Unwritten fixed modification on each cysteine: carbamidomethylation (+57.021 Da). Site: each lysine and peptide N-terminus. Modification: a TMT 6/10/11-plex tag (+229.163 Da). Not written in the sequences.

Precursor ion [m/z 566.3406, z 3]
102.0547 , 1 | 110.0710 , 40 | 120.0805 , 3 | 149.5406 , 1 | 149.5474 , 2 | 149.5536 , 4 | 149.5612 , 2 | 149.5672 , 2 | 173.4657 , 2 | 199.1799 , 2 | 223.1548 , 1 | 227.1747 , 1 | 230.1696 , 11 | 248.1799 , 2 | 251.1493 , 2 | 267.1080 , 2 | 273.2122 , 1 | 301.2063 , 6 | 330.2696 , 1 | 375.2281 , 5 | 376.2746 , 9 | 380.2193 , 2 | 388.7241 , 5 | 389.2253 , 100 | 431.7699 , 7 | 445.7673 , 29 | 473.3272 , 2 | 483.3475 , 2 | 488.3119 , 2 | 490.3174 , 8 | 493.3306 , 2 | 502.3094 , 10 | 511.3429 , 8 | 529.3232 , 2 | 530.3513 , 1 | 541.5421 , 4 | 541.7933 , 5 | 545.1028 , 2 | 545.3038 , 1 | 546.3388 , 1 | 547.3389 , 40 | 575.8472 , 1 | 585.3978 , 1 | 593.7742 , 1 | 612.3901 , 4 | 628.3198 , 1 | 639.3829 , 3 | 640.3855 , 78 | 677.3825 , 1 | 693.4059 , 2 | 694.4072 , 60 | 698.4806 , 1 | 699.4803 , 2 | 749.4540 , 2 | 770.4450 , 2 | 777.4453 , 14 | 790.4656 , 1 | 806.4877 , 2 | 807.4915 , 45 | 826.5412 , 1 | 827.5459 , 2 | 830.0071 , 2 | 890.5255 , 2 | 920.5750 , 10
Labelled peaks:
m/z 102.0547: imm. E
m/z 110.0710: imm. H
m/z 120.0805: imm. F
m/z 199.1799: internal LL-CO
m/z 223.1548: internal HL-CO
m/z 227.1747: internal LL
m/z 230.1696: intact tag
m/z 251.1493: internal HL
m/z 267.1080: internal EH
m/z 273.2122: a1
m/z 301.2063: b1
m/z 376.2746: y1
m/z 380.2193: b5-H2O++
m/z 389.2253: b5++
m/z 445.7673: b6++
m/z 483.3475: a3
m/z 490.3174: y2
m/z 493.3306: b3-H2O
m/z 502.3094: b7++
m/z 511.3429: b3
m/z 529.3232: y7++
m/z 547.3389: y3
m/z 575.8472: b8++
m/z 612.3901: a4
m/z 640.3855: b4
m/z 677.3825: y4-NH3
m/z 694.4072: y4
m/z 749.4540: a5
m/z 777.4453: b5
m/z 790.4656: y5-NH3
m/z 807.4915: y5
m/z 890.5255: b6
m/z 920.5750: y6
Best hit: APLEHLLFGNK [almost certain]
Mods: only the fixed ones
Formula: C74[13C]8H131N17[15N]2O19
Calculated mass: 1696.0078 Da
Share of listed intensity explained: 88%
Protein: Serine-threonine rich protein (CTHT_0037230, G0S7W5)
Location: 144-154
Taxon: Chaetomium thermophilum

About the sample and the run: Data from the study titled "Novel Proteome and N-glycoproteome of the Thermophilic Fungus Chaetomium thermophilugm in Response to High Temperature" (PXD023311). Material from Thermochaetoides thermophila was analysed. Conditions of this sample: strain: CGMCC 3.17990; material: mycelium; medium: CCM medium; time: 3 days growth; temperature: 30, 50 and 55 °C mixed in one TMT set; fraction: 4. Peptides were produced with trypsin as the protease. The instrument was Q Exactive Plus, and the fragmentation method was HCD.